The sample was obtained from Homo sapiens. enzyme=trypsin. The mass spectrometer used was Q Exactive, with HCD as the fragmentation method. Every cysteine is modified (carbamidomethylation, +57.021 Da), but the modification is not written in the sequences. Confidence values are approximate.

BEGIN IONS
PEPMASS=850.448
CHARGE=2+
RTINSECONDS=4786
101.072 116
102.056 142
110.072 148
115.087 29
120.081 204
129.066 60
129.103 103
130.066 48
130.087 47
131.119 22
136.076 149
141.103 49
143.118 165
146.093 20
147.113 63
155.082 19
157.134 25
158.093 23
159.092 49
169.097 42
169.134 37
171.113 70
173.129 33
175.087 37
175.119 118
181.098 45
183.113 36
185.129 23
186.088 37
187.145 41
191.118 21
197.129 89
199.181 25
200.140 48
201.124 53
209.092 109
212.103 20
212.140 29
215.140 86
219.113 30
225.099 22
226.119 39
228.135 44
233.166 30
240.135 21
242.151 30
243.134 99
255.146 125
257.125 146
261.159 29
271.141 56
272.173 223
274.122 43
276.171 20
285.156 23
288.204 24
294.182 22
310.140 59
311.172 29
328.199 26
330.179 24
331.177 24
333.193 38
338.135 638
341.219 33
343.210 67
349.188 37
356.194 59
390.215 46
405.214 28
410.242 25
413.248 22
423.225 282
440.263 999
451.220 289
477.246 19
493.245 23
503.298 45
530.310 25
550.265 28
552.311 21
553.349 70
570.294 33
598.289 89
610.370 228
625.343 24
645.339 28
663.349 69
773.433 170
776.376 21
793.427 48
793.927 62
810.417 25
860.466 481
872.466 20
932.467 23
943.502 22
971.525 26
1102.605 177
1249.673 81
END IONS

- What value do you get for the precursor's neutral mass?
  1698.881 Da. Working: subtract the proton mass 1.00728 from the m/z, then multiply by 2.

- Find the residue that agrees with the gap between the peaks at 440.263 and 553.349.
  The separation is 113.086, consistent with leucine or isoleucine (L/I) at residue mass 113.084.

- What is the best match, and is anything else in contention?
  {"[Gln->pyro-Glu]-QPELFK[GG]SYGIPAPR": 0.99}

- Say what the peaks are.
  101.072 = immonium Q; 102.056 = immonium E; 120.081 = immonium F; 136.076 = immonium Y; 141.103 = int(PA-CO); 143.118 = int(GI-CO); 158.093 = y1-NH3; 169.097 = int(PA); 171.113 = int(GI); 175.119 = y1; 181.098 = a2; 209.092 = b2; 215.140 = int(EL-CO); 233.166 = int(LF-CO); 243.134 = int(EL); 255.146 = y2-NH3; 261.159 = int(LF); 272.173 = y2; 310.140 = a3; 330.179 = int(K[GG]S); 338.135 = b3; 343.210 = y3; 390.215 = int(FK[GG]); 423.225 = a4; 440.263 = y4; 451.220 = b4; 477.246 = int(FK[GG]S); 493.245 = int(K[GG]SY); 503.298 = int(LFK[GG]); 550.265 = int(K[GG]SYG); 553.349 = y5; 570.294 = a5; 598.289 = b5; 610.370 = y6; 625.343 = y10++; 773.433 = y7; 860.466 = y8; 1102.605 = y9; 1249.673 = y10

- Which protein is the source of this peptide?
  ATPase family gene 2 protein homolog A (AFG2A, Q8NB90), residues 375 to 388.

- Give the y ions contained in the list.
  y1, y2, y3, y4, y5, y6, y7, y8, y9 and y10.